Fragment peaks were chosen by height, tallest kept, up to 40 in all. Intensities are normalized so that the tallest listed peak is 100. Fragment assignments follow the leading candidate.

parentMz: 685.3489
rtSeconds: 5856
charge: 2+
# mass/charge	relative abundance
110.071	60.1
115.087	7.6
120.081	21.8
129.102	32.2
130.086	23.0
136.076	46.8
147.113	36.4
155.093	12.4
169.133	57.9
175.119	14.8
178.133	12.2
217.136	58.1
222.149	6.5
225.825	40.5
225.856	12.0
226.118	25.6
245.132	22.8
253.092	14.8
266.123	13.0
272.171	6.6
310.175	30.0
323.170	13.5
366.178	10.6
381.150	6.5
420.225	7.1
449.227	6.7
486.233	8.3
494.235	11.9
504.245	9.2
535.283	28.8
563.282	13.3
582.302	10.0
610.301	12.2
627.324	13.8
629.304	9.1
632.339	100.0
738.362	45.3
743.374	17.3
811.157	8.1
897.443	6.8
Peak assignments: 147.113 y1 | 310.175 y2 | 535.283 y4 | 632.339 y5 | 897.443 y7 | 449.227 y7 2+ | 563.282 y9 2+ | 245.132 b2 | 610.301 b5 | 738.362 b6 | 129.102 y1-H2O | 130.086 y1-NH3 | 420.225 y3-H2O | 743.374 y6-NH3 | 217.136 a2 | 582.302 a5 | 226.118 internal-QP | 253.092 internal-DH | 266.123 internal-HQ | 323.170 internal-QPP | 366.178 internal-LDH | 381.150 internal-DHQ | 486.233 internal-PPQY | 494.235 internal-LDHQ | 110.071 Imm-H | 136.076 Imm-Y
Best candidate: LMLDHQPPQYK
Conf.: firm
Chemical formula: C62H96N16O17S
Monoisotopic mass: 1368.6860 Da
Precursor error: -2.0 ppm
Share of listed intensity explained: 74%
Cleavages seen: 7 of 10
Protein's organism: Homo sapiens
Neutral mass: 1368.683 Da
Cleavage: one end was not made by the enzyme
Stretches of unproven order: L1-M2, L3-D4, P8-Q9

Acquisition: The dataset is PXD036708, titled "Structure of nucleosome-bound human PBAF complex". The specimen is from Homo sapiens. The proteins had been digested by trypsin. Instrument used: Q Exactive. Fragmentation used: HCD.